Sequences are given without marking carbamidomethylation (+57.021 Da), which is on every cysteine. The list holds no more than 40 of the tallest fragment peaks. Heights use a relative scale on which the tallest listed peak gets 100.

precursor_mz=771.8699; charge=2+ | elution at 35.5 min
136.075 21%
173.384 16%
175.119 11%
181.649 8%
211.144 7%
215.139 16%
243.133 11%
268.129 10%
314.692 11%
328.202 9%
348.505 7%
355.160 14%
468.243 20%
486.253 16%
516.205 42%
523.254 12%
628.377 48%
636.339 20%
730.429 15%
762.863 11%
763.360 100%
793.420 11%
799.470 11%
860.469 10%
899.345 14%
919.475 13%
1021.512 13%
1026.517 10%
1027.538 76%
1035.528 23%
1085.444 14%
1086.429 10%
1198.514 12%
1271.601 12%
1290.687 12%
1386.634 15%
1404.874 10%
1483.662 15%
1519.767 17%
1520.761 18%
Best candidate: RDEDGYYWLLGR
Probability: 0.99
Modified residues: none
Theoretical neutral mass: 1541.7263 Da
Backbone bonds with an ion: 7 of 11
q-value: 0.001
Taxon: Ferrimicrobium acidiphilum
Measured neutral mass: 1541.725 Da
Order not fixed by the main ion series: E3-D4, G5-Y7, L10-G11
Peak identities: 175.119 = y(1), 1027.538 = y(8), 1271.601 = y(10), 1386.634 = y(11), 516.205 = b(4), 899.345 = b(7), 1085.444 = b(8), 1198.514 = b(9), 328.202 = y(3)-NH3, 762.863 = precursor-H2O(2+), 763.360 = precursor-NH3(2+), 136.075 = immonium Y

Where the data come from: Species: Ferrimicrobium acidiphilum DSM 19497. Conditions of this sample: strain: DSM 19497; material: cells. Peptides were produced with trypsin as the protease. Fragmentation: HCD; instrument: Orbitrap Fusion.